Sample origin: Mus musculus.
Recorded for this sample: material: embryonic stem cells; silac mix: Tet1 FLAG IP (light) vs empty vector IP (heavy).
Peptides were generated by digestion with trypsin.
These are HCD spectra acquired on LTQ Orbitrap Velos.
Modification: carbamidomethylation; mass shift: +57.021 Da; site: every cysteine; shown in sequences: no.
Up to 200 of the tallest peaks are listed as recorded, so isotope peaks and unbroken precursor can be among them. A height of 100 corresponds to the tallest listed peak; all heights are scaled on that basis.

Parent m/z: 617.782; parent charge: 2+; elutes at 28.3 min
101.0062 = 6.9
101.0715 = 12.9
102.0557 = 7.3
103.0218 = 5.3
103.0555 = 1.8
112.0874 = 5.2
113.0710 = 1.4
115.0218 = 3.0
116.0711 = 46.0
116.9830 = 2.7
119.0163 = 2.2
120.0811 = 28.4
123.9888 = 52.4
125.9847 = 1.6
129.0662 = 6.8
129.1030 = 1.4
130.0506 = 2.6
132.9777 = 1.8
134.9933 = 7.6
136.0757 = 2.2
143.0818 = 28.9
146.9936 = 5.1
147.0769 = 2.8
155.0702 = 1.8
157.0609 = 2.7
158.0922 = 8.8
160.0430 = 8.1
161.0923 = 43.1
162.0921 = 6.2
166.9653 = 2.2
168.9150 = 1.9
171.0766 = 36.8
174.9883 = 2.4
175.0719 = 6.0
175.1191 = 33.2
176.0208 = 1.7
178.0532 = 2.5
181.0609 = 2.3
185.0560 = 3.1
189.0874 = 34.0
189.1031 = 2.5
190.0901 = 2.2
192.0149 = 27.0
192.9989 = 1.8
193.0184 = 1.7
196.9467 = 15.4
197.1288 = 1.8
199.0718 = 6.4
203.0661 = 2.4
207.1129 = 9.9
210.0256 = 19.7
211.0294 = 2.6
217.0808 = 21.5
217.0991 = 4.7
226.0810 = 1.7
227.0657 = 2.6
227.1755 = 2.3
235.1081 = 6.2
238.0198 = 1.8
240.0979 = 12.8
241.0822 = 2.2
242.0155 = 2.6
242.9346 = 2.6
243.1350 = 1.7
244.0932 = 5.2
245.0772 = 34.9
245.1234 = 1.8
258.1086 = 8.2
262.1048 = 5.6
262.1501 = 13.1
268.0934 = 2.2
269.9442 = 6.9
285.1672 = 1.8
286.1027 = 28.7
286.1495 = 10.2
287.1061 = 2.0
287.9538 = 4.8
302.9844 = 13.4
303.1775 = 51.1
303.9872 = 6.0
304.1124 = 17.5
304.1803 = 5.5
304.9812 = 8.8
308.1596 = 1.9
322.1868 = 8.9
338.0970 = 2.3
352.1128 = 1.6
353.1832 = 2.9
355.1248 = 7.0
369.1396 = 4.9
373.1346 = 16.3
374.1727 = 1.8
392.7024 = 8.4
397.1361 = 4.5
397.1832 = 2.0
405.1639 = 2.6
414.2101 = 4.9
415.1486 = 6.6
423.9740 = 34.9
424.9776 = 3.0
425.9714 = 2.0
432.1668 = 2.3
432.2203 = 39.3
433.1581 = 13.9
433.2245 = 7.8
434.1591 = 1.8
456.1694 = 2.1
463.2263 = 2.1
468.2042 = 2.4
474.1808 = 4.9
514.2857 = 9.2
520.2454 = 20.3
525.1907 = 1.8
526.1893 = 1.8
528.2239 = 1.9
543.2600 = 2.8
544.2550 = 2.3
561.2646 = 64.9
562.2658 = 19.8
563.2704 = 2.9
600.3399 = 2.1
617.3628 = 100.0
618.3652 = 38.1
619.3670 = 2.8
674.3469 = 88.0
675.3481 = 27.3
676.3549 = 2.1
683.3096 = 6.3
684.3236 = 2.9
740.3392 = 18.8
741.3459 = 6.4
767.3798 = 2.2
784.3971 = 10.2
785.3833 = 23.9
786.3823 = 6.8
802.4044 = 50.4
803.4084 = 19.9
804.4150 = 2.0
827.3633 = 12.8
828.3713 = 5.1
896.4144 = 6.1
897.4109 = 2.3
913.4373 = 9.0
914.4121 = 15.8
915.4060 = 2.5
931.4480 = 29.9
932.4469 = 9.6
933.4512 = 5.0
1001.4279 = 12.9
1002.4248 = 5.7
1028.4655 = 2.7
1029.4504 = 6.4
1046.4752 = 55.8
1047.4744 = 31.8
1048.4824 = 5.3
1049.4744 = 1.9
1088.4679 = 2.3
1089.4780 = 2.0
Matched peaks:
* 101.0715 = Q immonium
* 102.0557 = E immonium
* 112.0874 = R-NH3 immonium
* 158.0922 = y1-NH3
* 161.0923 = a2
* 171.0766 = b2-H2O
* 175.1191 = y1
* 189.0874 = b2
* 190.0901 = b2 13C
* 199.0718 = internal TD-H2O
* 217.0808 = internal TD
* 227.0657 = internal DE-H2O
* 240.0979 = internal EQ-H2O
* 243.1350 = internal LE
* 245.0772 = internal DE
* 258.1086 = internal EQ
* 285.1672 = y2-H2O
* 286.1027 = b3-H2O
* 286.1495 = y2-NH3
* 287.1061 = b3-H2O 13C
* 303.1775 = y2
* 304.1124 = b3
* 304.1803 = y2 13C
* 355.1248 = internal DEQ-H2O
* 373.1346 = internal DEQ
* 392.7024 = y6-H2O^2+
* 405.1639 = a4
* 414.2101 = y3-H2O
* 415.1486 = b4-H2O
* 432.2203 = y3
* 433.1581 = b4
* 433.2245 = y3 13C
* 434.1591 = b4 13C
* 474.1808 = internal TDEQ
* 561.2646 = y4
* 562.2658 = y4 13C
* 563.2704 = y4 13C2
* 674.3469 = y5
* 675.3481 = y5 13C
* 676.3549 = y5 13C2
* 784.3971 = y6-H2O
* 785.3833 = y6-NH3
* 786.3823 = y6-NH3 13C
* 802.4044 = y6
* 803.4084 = y6 13C
* 804.4150 = y6 13C2
* 913.4373 = y7-H2O
* 931.4480 = y7
* 932.4469 = y7 13C
* 933.4512 = y7 13C2
* 1028.4655 = y8-H2O
* 1029.4504 = y8-NH3
* 1046.4752 = y8
* 1047.4744 = y8 13C
* 1048.4824 = y8 13C2
Sequences that fit:
#1 STDEQLEEQR | 0.99
Modifications: none
Molecular formula: C48H79N15O23
Intensity explained: 55%
Precursor neutral mass: 1233.549 Da
Order not shown by the fragments: S1-T2